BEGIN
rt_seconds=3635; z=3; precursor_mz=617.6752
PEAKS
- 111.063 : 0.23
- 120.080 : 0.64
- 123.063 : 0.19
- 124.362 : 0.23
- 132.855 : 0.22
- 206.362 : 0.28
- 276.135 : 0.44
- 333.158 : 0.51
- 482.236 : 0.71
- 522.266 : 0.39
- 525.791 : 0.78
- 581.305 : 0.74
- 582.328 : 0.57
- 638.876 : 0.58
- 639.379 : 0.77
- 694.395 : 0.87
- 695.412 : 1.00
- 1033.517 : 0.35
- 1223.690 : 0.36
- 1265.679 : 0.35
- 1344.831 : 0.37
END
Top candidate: EGFQLLLNNKLVYGSR
Confidence: 90%
Mods: none
Molecular formula: C84H135N23O24
Mass error: -0.7 ppm
Intensity explained: 72%
Cleavages seen: 7 of 15
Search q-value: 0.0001
Protein: Regulator of microtubule dynamics protein 3 (RMDN3, Q96TC7)
Residues: 258-273
Organism: Homo sapiens
Observed mass: 1850.004 Da
Residues whose order the peaks leave open: E1-Q4, N8-K10, Y13-R16
Annotation: 120.080 (immonium F) | 276.135 (internal FQ) | 333.158 (internal GFQ) | 482.236 (y4) | 525.791 (y9^2) | 581.305 (y5) | 582.328 (y10^2) | 638.876 (y11^2) | 639.379 (y11^2 M+1) | 694.395 (y6) | 695.412 (y12^2)

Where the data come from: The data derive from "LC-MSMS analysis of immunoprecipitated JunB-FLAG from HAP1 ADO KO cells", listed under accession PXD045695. The sample is from Homo sapiens. Conditions of this sample: strain: HAP1; material: cells; genotype: ADO knockout, transfected with JUNB-FLAG plasmid; health: chronic myelogenous leukemia derived cell line; treatment: non-targeting control siRNA; dose: 25 nM siRNA; medium: IMDM; extract: JUNB-FLAG immunoprecipitation (Flag-Trap), Arg-C digest. The peptide ions were fragmented by HCD; the mass spectrometer was Orbitrap Eclipse.